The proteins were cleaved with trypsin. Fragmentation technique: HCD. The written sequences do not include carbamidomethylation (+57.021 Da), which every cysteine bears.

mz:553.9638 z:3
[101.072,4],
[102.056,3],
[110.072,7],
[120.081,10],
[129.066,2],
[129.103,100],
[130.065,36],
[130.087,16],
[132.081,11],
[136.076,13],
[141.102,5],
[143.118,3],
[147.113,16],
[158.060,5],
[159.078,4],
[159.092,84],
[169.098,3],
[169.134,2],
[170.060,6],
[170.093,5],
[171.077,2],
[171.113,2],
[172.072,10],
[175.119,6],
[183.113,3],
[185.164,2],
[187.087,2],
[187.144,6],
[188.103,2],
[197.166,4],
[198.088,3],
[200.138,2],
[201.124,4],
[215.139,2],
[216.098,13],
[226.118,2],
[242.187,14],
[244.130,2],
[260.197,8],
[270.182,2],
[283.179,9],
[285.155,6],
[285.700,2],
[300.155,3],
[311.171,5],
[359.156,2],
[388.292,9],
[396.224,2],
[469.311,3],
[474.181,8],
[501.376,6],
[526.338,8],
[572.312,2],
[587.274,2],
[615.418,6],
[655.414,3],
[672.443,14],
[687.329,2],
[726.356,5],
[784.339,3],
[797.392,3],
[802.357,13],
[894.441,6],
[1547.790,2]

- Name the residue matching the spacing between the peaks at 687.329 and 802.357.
  The step is 115.028; aspartate (D) has residue mass 115.027 and matches it.

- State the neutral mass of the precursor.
  The m/z less the proton mass (1.00728), all multiplied by 3, is 1658.870 Da.

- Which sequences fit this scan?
  GGTLKDDDWGNIKIK
Estimated probability: 99%

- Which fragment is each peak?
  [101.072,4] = unknown,
[102.056,3] = unknown,
[110.072,7] = unknown,
[120.081,10] = unknown,
[129.066,2] = unknown,
[129.103,100] = y1-H2O+,
[130.065,36] = unknown,
[130.087,16] = y1-NH3+,
[132.081,11] = unknown,
[136.076,13] = unknown,
[141.102,5] = unknown,
[143.118,3] = unknown,
[147.113,16] = y1+,
[158.060,5] = unknown,
[159.078,4] = unknown,
[159.092,84] = immonium W,
[169.098,3] = unknown,
[169.134,2] = unknown,
[170.060,6] = unknown,
[170.093,5] = unknown,
[171.077,2] = unknown,
[171.113,2] = unknown,
[172.072,10] = unknown,
[175.119,6] = unknown,
[183.113,3] = unknown,
[185.164,2] = unknown,
[187.087,2] = unknown,
[187.144,6] = unknown,
[188.103,2] = a3+,
[197.166,4] = unknown,
[198.088,3] = b3-H2O+,
[200.138,2] = unknown,
[201.124,4] = unknown,
[215.139,2] = unknown,
[216.098,13] = b3+,
[226.118,2] = unknown,
[242.187,14] = y2-H2O+,
[244.130,2] = unknown,
[260.197,8] = y2+,
[270.182,2] = unknown,
[283.179,9] = unknown,
[285.155,6] = int GNI,
[285.700,2] = unknown,
[300.155,3] = unknown,
[311.171,5] = b4-H2O+,
[359.156,2] = int KDD,
[388.292,9] = y3+,
[396.224,2] = unknown,
[469.311,3] = int NIKI,
[474.181,8] = int KDDD,
[501.376,6] = y4+,
[526.338,8] = unknown,
[572.312,2] = unknown,
[587.274,2] = unknown,
[615.418,6] = y5+,
[655.414,3] = y6-NH3+,
[672.443,14] = y6+,
[687.329,2] = b7+,
[726.356,5] = unknown,
[784.339,3] = b8-H2O+,
[797.392,3] = unknown,
[802.357,13] = b8+,
[894.441,6] = unknown,
[1547.790,2] = unknown

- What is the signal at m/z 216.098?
  The ion at m/z 216.098 is b3+, corresponding to the first 3 residues (GGT), charge 1+.